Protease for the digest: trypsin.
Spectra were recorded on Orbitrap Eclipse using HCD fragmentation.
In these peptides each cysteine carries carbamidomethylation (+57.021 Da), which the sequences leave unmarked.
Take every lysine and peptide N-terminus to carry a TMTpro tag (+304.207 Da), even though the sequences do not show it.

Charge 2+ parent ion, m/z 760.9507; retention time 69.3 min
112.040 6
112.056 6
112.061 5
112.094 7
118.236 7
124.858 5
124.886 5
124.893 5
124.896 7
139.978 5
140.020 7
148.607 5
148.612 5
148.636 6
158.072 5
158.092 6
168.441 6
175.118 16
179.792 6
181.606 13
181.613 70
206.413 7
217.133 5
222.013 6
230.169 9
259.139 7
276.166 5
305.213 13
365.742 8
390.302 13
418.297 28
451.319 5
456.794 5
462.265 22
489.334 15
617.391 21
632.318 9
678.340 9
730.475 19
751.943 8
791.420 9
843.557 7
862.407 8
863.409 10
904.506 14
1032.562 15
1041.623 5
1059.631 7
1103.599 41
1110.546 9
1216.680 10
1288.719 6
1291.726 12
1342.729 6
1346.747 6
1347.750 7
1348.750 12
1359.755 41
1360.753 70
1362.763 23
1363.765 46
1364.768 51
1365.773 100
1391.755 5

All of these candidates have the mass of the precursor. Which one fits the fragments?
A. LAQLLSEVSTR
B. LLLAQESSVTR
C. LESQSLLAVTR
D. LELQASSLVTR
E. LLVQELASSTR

Selected: A, LAQLLSEVSTR. Matched b and y ion counts: 14 for A, 8 for B, 4 for C, 4 for D and 4 for E.

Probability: 99%
Labelled peaks:
m/z 175.118: y(1)+
m/z 276.166: y(2)+
m/z 462.265: y(4)+
m/z 678.340: y(6)+
m/z 791.420: y(7)+
m/z 904.506: y(8)+
m/z 1032.562: y(9)+
m/z 1103.599: y(10)+
m/z 418.297: b(1)+
m/z 489.334: b(2)+
m/z 617.391: b(3)+
m/z 730.475: b(4)+
m/z 843.557: b(5)+
m/z 1059.631: b(7)+
m/z 158.092: y(1)-NH3+
m/z 259.139: y(2)-NH3+
m/z 1041.623: b(7)-H2O+
m/z 390.302: a(1)+
m/z 751.943: prec-H2O++
m/z 305.213: cleaved tag